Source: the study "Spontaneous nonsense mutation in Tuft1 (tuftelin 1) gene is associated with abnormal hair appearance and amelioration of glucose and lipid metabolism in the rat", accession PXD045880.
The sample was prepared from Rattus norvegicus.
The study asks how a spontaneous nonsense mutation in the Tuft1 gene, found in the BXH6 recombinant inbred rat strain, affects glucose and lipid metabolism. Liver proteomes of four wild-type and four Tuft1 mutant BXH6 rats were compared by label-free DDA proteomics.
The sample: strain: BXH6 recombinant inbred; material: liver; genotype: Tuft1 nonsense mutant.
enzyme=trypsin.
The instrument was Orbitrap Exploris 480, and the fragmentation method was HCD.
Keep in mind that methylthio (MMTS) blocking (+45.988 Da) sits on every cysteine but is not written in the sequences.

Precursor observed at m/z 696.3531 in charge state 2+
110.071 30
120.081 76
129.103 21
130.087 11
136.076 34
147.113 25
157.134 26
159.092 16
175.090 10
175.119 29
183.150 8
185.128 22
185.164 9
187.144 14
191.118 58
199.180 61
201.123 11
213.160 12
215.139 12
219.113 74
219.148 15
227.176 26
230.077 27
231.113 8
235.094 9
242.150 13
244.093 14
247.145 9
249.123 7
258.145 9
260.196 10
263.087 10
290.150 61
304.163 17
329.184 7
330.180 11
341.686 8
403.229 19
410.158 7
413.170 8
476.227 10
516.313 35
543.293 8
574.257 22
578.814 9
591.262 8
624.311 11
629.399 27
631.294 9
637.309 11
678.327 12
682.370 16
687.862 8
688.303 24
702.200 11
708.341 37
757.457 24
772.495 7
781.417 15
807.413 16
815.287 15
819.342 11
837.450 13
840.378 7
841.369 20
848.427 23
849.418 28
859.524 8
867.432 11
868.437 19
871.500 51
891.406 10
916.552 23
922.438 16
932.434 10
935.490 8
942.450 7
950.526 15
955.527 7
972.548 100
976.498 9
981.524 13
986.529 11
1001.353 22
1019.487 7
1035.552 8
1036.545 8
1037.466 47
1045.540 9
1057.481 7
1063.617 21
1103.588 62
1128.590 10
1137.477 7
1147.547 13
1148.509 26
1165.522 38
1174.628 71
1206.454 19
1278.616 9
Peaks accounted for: 147.113 [y_1+]; 260.196 [y_2+]; 637.309 [y_5+]; 708.341 [y_6+]; 807.413 [y_7+]; 922.438 [y_8+]; 1037.466 [y_9+]; 1165.522 [y_10+]; 1278.616 [y_11+]; 227.176 [b_2+]; 129.103 [y_1-H2O+]; 130.087 [y_1-NH3+]; 1148.509 [y_10-NH3+]; 574.257 [y_10-H2O++]; 631.294 [y_11-NH3++]; 199.180 [a_2+]
ID: ILQDDVACDIIK
Confidence: firm, 99%
Mods: only the fixed ones; Molecular formula: C59H102N14O20S2; Monoisotopic mass: 1390.6836 Da; Precursor error: +5.8 ppm; Matched intensity: 19%; Bond coverage: 9 of 11; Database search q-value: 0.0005; Protein match: KRR1 small subunit processome component (Krr1, A6IGI0); Order taken from the database: C8-I10
Looks chimeric with: AFAMTNQILVER, charge 2, m/z 696.87; its peaks: 175.119 [y_1+]; 219.113 [b_2+]; 290.150 [b_3+]; 304.163 [y_2+]; 403.229 [y_3+]; 516.313 [y_4+]; 629.399 [y_5+]; 757.457 [y_6+]; 871.500 [y_7+]; 972.548 [y_8+]; 1103.588 [y_9+]; 1174.628 [y_10+]